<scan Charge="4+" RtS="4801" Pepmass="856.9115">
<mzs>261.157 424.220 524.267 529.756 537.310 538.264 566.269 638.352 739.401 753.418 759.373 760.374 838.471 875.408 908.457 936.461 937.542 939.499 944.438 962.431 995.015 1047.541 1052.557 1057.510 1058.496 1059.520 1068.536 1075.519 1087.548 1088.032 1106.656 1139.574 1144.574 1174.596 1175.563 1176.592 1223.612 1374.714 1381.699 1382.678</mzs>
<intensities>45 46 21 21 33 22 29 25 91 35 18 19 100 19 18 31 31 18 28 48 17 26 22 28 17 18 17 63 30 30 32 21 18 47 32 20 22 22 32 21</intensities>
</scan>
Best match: GQGVHSPPDSLVYDLEDSFGTGNDVVTTLYNK
Confidence: almost certain
Lower-ranked matches: none found
Mods: none | Share of listed intensity explained: 63% | Bonds covered: 15 of 31 | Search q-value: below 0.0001 | Order not shown by the fragments: G1-S6, Y13-F19, G20-N23, N31-K32
Marked peaks:
- 838.47: y7
- 739.40: y6
- 1075.52: b11
- 962.43: b10
- 1174.60: b12
- 424.22: y3
- 261.16: y2
- 537.31: y4
- 1175.56: y21++
- 1381.70: y13
- 937.54: y8
- 566.27: b6
- 1057.51: b11-H2O
- 638.35: y5
- 1052.56: y9
- 538.26: b11++
- 529.76: b11-NH3++
- 760.37: b8
- 875.41: b9
- 1058.50: b11-NH3

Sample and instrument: Digested with trypsin. Tandem mass spectra were obtained by HCD.